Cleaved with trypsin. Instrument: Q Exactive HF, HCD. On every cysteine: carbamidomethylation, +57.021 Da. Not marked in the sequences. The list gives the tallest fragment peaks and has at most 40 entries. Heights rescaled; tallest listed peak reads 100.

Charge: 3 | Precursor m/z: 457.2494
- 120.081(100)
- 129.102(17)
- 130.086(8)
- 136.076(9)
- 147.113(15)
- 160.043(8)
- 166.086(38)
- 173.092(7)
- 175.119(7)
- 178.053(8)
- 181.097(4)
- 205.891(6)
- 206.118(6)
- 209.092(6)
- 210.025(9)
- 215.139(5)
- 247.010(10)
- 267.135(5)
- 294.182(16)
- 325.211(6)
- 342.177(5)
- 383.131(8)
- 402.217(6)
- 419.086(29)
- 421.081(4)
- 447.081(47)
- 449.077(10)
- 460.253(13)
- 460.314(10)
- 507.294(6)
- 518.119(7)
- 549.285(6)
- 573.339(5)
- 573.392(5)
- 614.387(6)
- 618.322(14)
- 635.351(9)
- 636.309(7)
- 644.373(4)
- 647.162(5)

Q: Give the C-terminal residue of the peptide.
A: K, that is, lysine.

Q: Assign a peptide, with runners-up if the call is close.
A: KLCFSVQNVFK
Posterior probability: 0.99

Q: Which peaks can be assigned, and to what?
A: 120.08 imm F, 129.10 y1-H2O, 294.18 y2, 147.11 y1, 618.32 y5-NH3, 635.35 y5, 130.09 y1-NH3, 402.22 b3, 507.29 y4, 549.29 b4, 342.18 internal VQN

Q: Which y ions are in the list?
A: y1, y2, y4 and y5.

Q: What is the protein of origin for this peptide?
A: NACHT, LRR and PYD domains-containing protein 4 (NLRP4, Q96MN2), residues 601 to 611.

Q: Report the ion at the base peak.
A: Peak m/z 120.081 -> imm F: the immonium ion of phenylalanine.